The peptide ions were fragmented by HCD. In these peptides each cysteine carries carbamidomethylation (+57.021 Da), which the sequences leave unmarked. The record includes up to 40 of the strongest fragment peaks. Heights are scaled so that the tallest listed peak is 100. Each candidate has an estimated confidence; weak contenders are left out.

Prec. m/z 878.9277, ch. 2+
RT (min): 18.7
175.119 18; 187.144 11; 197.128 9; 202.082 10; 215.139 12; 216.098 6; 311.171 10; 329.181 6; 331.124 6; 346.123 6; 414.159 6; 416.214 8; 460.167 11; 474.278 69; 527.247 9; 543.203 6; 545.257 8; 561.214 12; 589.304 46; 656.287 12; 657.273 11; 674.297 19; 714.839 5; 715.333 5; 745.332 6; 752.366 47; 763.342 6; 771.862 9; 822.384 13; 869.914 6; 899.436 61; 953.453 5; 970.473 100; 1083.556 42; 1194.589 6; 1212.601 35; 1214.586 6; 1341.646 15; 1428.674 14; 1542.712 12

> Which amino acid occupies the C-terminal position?
Residue: arginine (R).

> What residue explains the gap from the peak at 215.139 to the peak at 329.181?
The distance between the peaks is 114.042, which fits the residue mass of asparagine (N), 114.043.

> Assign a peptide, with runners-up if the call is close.
ITNSEEIAFYN(deam)GNKR
Assignment confidence: near certain

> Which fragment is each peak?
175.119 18 y1; 187.144 11 a2; 197.128 9 b2-H2O; 202.082 10 NS internal; 215.139 12 b2; 216.098 6 TN internal; 311.171 10 b3-H2O; 329.181 6 b3; 331.124 6 NSE internal; 346.123 6 SEE internal; 414.159 6 ?; 416.214 8 b4; 460.167 11 NSEE internal; 474.278 69 y4; 527.247 9 b5-H2O; 543.203 6 ?; 545.257 8 b5; 561.214 12 ?; 589.304 46 y5; 656.287 12 b6-H2O; 657.273 11 b6-NH3; 674.297 19 b6; 714.839 5 y12(2+); 715.333 5 ?; 745.332 6 ?; 752.366 47 y6; 763.342 6 y13-NH3(2+); 771.862 9 y13(2+); 822.384 13 y14(2+); 869.914 6 precursor-H2O(2+); 899.436 61 y7; 953.453 5 y8-NH3; 970.473 100 y8; 1083.556 42 y9; 1194.589 6 y10-H2O; 1212.601 35 y10; 1214.586 6 ?; 1341.646 15 y11; 1428.674 14 y12; 1542.712 12 y13